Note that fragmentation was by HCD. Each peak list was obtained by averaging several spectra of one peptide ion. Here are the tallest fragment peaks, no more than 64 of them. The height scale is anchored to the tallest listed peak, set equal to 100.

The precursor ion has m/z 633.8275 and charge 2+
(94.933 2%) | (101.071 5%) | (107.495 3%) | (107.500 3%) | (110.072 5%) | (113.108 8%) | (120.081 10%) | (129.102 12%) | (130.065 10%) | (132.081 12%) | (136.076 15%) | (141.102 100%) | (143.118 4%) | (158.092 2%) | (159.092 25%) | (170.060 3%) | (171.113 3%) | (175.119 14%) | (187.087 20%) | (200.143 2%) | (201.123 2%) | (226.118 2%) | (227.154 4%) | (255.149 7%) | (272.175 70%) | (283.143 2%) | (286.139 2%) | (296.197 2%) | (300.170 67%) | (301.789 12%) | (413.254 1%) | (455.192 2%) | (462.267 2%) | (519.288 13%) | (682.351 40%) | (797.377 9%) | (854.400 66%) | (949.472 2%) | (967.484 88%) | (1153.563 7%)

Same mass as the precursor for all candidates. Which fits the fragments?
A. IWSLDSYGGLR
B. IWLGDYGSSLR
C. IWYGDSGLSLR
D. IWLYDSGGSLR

The answer is B, IWLGDYGSSLR. Matched b and y ion counts: 4 for A, 10 for B, 4 for C and 6 for D.

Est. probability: 99%
Annotated peaks:
imm Y	136.076
int(LG-CO)	143.118
y1-NH3	158.092
imm W	159.092
int(LG)	171.113
y1	175.119
int(SL)	201.123
a2	272.175
int(LGD)	286.139
b2	300.170
b3	413.254
y4	462.267
y5	519.288
y6	682.351
y7	797.377
y8	854.400
y9-H2O	949.472
y9	967.484
y10	1153.563